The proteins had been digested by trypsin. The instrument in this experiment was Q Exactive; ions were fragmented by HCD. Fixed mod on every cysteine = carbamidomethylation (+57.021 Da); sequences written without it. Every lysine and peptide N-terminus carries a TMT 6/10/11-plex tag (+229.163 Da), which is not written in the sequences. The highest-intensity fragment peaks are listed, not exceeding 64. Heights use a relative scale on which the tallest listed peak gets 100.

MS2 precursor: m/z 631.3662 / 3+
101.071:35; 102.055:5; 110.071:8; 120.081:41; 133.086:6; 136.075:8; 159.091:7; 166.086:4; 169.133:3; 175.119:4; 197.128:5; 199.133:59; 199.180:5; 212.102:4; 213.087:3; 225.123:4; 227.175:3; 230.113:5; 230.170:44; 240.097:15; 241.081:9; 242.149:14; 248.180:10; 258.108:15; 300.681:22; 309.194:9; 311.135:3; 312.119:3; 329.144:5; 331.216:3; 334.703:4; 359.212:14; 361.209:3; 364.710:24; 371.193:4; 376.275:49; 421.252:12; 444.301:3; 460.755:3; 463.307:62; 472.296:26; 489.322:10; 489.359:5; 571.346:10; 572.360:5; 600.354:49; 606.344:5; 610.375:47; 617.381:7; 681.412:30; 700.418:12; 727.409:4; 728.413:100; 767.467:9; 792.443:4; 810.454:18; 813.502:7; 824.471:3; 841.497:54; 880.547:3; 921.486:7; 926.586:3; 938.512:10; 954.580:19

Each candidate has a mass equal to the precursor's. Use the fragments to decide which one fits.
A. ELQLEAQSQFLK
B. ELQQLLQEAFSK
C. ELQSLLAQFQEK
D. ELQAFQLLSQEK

The answer is B. Series b and y, matched ions: 5 for A, 12 for B, 4 for C and 4 for D.

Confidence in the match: 0.99
Ion assignments:
101.071 immonium Q
102.055 immonium E
120.081 immonium F
199.180 int(LL-CO)
227.175 int(LL)
230.113 int(QE-CO)
230.170 cleaved tag
240.097 int(QE-H2O)
242.149 int(LQ)
258.108 int(QE)
311.135 int(QEA-H2O)
329.144 int(QEA)
331.216 a1
359.212 b1
371.193 int(LQE)
376.275 y1
444.301 a2
460.755 y6-H2O++
463.307 y2
472.296 b2
572.360 a3
600.354 b3
610.375 y3
681.412 y4
700.418 a4
728.413 b4
792.443 y5-H2O
810.454 y5
813.502 a5
824.471 b5-NH3
841.497 b5
921.486 y6-NH3
926.586 a6
938.512 y6
954.580 b6